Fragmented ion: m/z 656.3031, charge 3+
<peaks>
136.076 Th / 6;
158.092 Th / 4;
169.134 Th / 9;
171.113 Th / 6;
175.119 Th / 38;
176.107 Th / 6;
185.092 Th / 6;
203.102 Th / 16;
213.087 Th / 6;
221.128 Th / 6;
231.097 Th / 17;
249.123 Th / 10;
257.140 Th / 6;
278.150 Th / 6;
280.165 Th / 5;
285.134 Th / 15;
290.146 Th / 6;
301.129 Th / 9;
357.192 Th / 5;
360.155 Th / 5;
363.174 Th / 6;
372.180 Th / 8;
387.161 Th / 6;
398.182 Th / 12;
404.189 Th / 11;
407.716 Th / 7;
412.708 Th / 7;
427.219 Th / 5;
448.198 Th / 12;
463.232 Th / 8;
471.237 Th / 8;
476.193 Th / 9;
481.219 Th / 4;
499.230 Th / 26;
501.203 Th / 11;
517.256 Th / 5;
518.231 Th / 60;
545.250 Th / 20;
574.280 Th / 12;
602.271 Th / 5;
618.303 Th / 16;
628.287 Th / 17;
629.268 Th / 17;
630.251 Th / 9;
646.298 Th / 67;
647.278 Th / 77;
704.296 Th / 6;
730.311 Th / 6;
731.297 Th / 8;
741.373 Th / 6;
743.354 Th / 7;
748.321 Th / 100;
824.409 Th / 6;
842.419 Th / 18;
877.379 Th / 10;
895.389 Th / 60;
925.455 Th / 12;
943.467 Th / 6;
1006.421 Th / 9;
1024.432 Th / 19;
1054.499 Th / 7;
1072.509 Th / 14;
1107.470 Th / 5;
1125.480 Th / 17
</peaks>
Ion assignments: y1 = 175.12; y2 = 290.15; y3 = 404.19; y4 = 518.23; y5 = 647.28; y6 = 748.32; y7 = 895.39; y7 2+ = 448.20; y8 = 1024.43; y9 = 1125.48; b4 = 499.23; b5 = 646.30; b6 = 743.35; b6 2+ = 372.18; b7 = 842.42; b8 = 943.47; b9 = 1072.51; y1-NH3 = 158.09; y3-NH3 = 387.16; y4-NH3 = 501.20; y5-H2O = 629.27; y5-NH3 = 630.25; y6-H2O = 730.31; y6-NH3 = 731.30; y7-H2O = 877.38; y8-H2O = 1006.42; y9-H2O = 1107.47; b4-H2O = 481.22; b5-H2O = 628.29; b6-H2O 2+ = 363.17; b7-H2O = 824.41; b7-H2O 2+ = 412.71; b8-H2O = 925.46; b8-H2O 2+ = 463.23; b9-H2O = 1054.50; a2 = 171.11; a4 = 471.24; a5 = 618.30; internal-TE-CO = 203.10; internal-TE-H2O = 213.09; internal-FT-CO = 221.13; internal-TE = 231.10; internal-FT = 249.12; internal-HF-CO = 257.14; internal-HF = 285.13; internal-YH = 301.13; internal-PYH = 398.18; internal-PVTE = 427.22; internal-PYHF = 545.25; internal-PYHFPV = 741.37; imm Y = 136.08
Suggested sequence: TPYHFPVTEFTENNDR
Estimated probability: 0.99
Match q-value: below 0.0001; Precursor neutral mass: 1965.887 Da; Order taken from the database: T1-H4

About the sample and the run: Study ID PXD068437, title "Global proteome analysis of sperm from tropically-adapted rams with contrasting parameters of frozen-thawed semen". The biological source of the sample is Ovis aries. Sample details: strain: hair sheep. Digestion: trypsin. Instrument of acquisition: Q Exactive Plus.